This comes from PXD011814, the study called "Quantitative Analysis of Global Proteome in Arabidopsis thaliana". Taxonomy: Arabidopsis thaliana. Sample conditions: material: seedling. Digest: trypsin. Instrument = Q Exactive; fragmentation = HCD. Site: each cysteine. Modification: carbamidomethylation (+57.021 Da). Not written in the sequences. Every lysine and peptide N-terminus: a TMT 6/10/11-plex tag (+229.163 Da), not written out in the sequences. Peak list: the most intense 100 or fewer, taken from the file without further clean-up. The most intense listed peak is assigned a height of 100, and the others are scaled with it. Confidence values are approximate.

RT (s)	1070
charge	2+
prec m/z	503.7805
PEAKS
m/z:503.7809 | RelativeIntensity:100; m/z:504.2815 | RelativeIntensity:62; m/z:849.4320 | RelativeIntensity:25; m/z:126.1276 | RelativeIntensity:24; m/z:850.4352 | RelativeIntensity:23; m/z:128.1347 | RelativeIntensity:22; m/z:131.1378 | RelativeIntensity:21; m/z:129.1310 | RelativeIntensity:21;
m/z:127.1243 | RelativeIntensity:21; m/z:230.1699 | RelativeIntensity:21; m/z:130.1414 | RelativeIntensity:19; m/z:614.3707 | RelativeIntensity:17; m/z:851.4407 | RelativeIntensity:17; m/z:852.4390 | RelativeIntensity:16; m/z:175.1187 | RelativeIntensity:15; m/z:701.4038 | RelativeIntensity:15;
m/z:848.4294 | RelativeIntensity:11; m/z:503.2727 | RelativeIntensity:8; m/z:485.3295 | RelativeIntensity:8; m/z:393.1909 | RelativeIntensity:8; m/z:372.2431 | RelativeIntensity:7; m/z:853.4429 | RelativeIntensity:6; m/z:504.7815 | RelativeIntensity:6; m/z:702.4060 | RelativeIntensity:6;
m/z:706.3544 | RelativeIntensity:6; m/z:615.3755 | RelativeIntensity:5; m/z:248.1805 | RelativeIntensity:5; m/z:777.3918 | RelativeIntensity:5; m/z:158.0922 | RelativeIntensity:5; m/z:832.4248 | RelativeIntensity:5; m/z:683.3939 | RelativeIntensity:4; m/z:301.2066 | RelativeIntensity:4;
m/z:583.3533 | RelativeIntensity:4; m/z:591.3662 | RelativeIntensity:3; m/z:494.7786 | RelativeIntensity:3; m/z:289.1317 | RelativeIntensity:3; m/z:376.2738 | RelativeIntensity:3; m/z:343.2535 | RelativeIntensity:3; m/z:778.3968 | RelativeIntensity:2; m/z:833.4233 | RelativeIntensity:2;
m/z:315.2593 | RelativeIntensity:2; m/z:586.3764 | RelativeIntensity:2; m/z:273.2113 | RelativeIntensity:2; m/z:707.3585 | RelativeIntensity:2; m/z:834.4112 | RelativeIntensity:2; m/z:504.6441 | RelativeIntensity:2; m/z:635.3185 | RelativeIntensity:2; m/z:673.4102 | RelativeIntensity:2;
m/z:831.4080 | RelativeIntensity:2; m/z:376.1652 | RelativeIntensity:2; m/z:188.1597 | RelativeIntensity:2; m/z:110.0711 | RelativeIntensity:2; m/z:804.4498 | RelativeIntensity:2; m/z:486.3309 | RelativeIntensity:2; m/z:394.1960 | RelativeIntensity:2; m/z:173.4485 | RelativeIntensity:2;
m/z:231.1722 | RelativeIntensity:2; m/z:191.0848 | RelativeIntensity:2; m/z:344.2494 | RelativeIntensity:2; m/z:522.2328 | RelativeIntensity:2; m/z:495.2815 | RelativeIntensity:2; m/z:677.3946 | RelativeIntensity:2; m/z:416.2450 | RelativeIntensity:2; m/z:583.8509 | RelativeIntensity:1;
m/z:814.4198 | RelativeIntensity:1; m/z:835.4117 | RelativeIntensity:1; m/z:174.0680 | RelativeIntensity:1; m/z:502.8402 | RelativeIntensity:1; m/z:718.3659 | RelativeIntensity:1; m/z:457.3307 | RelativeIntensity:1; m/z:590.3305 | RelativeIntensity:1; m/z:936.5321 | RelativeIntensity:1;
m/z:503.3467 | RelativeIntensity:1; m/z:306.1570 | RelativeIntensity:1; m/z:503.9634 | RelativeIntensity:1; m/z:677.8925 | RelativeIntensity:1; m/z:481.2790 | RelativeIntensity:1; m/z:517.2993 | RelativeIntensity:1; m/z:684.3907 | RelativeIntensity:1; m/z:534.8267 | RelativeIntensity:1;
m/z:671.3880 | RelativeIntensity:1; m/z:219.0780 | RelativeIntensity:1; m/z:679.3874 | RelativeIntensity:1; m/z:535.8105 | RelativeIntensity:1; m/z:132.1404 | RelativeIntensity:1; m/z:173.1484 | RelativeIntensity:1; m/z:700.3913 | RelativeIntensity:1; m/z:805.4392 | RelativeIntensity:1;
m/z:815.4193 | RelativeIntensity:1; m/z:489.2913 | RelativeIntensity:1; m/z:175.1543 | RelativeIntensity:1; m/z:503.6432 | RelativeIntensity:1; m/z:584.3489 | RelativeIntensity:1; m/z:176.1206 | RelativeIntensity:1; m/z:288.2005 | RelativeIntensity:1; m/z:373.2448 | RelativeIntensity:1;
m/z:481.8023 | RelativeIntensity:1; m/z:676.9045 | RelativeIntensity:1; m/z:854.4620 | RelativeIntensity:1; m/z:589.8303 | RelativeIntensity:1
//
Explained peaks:
* 175.12 = y1+ +R
* 306.16 = y2+ +M
* 393.19 = y3+ +S
* 522.23 = y4+ +E
* 635.32 = y5+ +L
* 706.35 = y6+ +A
* 301.21 = b1+ +A
* 372.24 = b2+ +A
* 485.33 = b3+ +L
* 614.37 = b4+ +E
* 701.40 = b5+ +S
* 158.09 = y1-NH3+
* 289.13 = y2-NH3+
* 376.17 = y3-NH3+
* 683.39 = b5-H2O+
* 273.21 = a1+
* 344.25 = a2+
* 457.33 = a3+
* 586.38 = a4+
* 673.41 = a5+
* 494.78 = p-H2O++
* 503.78 = p++
* 191.08 = int SM-CO
* 219.08 = int SM
* 230.17 = tag ion
* 126.13 = reporter
* 127.12 = reporter
* 128.13 = reporter
* 129.13 = reporter
* 130.14 = reporter
* 131.14 = reporter
* 132.14 = reporter M+1
* 176.12 = y1+ M+1
* 231.17 = tag ion M+1
* 373.24 = b2+ M+1
* 394.20 = y3+ M+1
* 486.33 = b3+ M+1
* 495.28 = p-H2O++ M+1
* 504.28 = p++ M+1
* 504.78 = p++ M+2
* 615.38 = b4+ M+1
* 702.41 = b5+ M+1
* 707.36 = y6+ M+1
Proposed peptide: AALESMR (confidence 99%)
Mods: only the fixed ones
Theoretical neutral mass: 1005.5480 Da
Precursor mass error: -1.5 ppm
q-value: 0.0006
Residues the ladder does not order: none